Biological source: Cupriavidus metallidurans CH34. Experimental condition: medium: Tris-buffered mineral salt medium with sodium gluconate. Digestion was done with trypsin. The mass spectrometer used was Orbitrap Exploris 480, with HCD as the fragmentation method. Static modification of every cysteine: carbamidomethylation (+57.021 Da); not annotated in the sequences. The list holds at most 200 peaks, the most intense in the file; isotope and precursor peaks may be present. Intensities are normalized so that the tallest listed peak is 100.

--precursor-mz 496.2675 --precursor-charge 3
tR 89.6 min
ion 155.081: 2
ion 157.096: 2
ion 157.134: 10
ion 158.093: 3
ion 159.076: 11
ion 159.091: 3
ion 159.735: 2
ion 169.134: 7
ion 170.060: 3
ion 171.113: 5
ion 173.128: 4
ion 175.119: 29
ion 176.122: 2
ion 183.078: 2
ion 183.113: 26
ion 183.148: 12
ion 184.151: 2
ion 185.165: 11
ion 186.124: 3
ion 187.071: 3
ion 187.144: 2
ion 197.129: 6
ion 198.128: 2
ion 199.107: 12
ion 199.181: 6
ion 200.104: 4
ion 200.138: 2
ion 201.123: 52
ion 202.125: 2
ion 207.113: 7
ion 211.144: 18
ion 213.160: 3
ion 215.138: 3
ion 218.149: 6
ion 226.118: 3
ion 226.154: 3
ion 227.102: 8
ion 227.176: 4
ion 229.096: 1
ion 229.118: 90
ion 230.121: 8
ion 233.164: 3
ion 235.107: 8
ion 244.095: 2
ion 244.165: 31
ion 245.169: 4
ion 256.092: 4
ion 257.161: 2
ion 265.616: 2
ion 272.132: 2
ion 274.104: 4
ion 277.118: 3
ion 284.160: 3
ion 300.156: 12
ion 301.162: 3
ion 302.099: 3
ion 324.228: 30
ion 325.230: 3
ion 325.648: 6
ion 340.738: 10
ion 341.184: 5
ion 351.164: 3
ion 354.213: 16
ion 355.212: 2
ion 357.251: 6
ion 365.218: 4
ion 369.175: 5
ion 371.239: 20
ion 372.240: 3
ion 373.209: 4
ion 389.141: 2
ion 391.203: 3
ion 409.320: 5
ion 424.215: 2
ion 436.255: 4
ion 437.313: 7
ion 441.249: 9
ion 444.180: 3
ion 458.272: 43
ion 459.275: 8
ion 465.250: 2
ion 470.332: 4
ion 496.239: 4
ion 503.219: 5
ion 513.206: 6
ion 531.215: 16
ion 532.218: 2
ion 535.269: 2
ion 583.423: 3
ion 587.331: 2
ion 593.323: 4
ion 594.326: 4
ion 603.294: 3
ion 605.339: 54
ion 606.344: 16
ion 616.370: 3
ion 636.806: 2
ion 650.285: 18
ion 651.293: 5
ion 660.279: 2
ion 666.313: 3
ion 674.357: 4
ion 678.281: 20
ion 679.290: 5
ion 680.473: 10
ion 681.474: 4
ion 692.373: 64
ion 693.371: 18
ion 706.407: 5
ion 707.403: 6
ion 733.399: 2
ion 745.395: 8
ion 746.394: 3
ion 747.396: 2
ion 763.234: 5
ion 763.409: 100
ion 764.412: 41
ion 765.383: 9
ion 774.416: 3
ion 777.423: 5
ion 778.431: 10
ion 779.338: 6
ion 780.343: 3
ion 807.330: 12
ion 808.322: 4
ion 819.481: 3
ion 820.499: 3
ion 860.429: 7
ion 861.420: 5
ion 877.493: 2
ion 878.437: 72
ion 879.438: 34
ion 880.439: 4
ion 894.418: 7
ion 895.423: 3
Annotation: y2 244.165, y3 357.251, y4 470.332, y5 583.423, y6 680.473, y6^2 340.738, b2 272.132, b4 444.180, b5 531.215, b6 678.281, b7 807.330, y2-H2O 226.154, b5-H2O 513.206, b6-H2O 660.279, a5 503.219, a6 650.285, y2 13C 245.169, b5 13C 532.218, a6 13C 651.293, b6 13C 679.290, y6 13C 681.474
First choice: DRDGSFEPLLIPK 0.90
Mods: none; Formula: C67H107N17O21; Calculated monoisotopic mass: 1485.7827 Da; Share of listed intensity explained: 13%; From protein: Mutator family transposase (tnpA, Q1LL29); Neutral mass: 1485.781 Da; Order not fixed by the main ion series: D1-R2, D3-G4, P12-K13